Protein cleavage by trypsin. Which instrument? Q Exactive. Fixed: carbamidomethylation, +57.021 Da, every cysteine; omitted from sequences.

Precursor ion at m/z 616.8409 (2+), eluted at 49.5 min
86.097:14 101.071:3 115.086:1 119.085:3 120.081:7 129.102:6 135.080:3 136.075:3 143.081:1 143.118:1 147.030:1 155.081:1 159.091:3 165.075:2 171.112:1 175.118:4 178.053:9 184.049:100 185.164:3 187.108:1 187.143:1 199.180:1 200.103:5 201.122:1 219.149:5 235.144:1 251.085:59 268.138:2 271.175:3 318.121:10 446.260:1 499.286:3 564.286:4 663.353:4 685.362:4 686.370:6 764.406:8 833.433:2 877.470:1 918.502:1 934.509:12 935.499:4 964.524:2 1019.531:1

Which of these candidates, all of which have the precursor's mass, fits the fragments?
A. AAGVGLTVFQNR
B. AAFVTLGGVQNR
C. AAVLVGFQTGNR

AAGVGLTVFQNR, listed as A.

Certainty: 0.99
Explained peaks: {"86.10": "imm L/I", "101.07": "imm Q", "115.09": "a2", "120.08": "imm F", "143.08": "b2", "175.12": "y1", "200.10": "b3", "564.29": "y4", "663.35": "y5", "764.41": "y6", "934.51": "y8"}